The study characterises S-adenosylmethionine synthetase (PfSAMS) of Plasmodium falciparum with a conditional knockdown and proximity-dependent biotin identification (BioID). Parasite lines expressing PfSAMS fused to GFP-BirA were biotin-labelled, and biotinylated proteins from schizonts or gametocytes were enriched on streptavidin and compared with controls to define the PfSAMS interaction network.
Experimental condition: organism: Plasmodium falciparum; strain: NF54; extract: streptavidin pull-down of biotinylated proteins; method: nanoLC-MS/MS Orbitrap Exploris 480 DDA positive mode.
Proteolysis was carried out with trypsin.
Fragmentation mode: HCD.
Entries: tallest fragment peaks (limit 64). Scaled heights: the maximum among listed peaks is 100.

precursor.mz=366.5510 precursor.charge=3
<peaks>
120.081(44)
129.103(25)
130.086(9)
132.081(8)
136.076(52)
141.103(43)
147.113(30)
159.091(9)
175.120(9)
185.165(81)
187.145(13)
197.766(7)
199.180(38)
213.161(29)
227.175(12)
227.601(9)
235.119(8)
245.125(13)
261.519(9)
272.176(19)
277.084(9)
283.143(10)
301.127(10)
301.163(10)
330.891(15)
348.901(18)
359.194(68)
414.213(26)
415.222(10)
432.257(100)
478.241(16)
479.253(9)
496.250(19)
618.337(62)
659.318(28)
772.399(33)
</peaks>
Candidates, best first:
* IVLLYHPDK, probability 99%
Calculated monoisotopic mass: 1096.6281 Da | Matched intensity: 52% | Cleavages seen: 6 of 8 | Neutral mass: 1096.631 Da
Peak assignments:
y1	147.113
y3	359.194
y4	496.250
y5	659.318
y6	772.399
b2	213.161
y1-H2O	129.103
y1-NH3	130.086
y4-H2O	478.241
a2	185.165
LL-CO internal	199.180
LL internal	227.175
HP internal	235.119
LYH internal	414.213
imm. Y	136.076